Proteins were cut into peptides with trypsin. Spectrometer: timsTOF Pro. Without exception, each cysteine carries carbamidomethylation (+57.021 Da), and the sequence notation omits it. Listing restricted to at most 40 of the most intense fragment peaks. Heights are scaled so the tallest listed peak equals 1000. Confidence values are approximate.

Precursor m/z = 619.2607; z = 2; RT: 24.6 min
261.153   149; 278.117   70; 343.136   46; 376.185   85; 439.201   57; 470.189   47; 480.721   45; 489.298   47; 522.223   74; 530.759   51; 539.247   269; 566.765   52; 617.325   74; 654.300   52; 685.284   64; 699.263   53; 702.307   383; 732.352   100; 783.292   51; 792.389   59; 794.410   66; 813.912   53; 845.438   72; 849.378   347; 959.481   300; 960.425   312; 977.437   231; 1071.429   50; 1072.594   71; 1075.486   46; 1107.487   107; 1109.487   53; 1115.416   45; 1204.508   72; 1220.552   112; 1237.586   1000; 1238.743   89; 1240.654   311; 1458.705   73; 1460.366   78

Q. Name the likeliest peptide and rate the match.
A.
1. MEQFYYDNK (confident)

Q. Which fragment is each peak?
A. 702.307 y5 | 849.378 y6 | 960.425 y7-NH3 | 539.247 y4 | 977.437 y7 | 261.153 y2 | 376.185 y3 | 522.223 y4-NH3 | 685.284 y5-NH3 | 439.201 int QFY